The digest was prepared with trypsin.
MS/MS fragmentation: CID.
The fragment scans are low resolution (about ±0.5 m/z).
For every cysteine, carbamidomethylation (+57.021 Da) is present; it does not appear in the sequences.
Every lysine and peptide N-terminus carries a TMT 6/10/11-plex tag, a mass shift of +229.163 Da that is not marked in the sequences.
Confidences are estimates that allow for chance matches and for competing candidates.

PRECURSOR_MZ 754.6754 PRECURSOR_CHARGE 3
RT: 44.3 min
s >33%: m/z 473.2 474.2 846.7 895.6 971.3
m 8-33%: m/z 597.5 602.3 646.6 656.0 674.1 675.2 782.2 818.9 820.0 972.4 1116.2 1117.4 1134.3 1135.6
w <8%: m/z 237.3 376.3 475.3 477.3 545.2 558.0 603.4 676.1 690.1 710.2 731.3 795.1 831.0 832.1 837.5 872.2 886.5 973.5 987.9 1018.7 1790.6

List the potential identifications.
1. EGEEPTVYS(ph)DDEEPK 95%

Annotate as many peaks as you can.
237.3: y2++
376.3: y1
473.2: y2
474.2: y2 iso1
477.3: b7-H2O++
545.2: b3
597.5: y8-H3PO4++
602.3: y3 or b9-H3PO4++
646.6: y8++ or y9-H3PO4++
656.0: b4-H2O
674.1: b4
675.2: b4 iso1
731.3: y4
782.2: b12-H3PO4++
795.1: y11++
831.0: b12++
846.7: b13-H3PO4++ or y5
872.2: b6
886.5: b13-H2O++
895.6: b13++
971.3: b7
972.4: b7 iso1
1134.3: b8

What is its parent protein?
Membrane-associated progesterone receptor component 1 (Pgrmc1, O55022), residues 173 to 187.

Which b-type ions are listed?
b3, b4, b6, b7, b8, b12 and b13.